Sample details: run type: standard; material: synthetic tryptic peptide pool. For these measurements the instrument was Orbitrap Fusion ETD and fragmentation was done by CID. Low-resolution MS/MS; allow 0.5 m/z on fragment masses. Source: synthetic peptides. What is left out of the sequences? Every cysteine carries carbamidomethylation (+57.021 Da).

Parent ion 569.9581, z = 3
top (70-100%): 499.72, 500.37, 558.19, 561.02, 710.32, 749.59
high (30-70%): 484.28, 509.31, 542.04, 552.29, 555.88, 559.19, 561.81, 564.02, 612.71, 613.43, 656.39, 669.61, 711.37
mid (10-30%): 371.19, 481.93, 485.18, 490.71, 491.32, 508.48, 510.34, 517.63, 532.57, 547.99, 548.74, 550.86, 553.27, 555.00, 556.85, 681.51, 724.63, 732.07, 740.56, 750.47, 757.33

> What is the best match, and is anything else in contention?
PICLPEPGSTFPAGHK (prob. 99%)

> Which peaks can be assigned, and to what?
- 509.31: y5
- 656.39: y6
- 757.33: y7
- 499.72: y10²⁺
- 612.71: y12²⁺
- 669.61: y13²⁺
- 749.59: y14²⁺
- 371.19: b3
- 484.28: b4
- 710.32: b6
- 510.34: y5 iso1
- 711.37: b6 iso1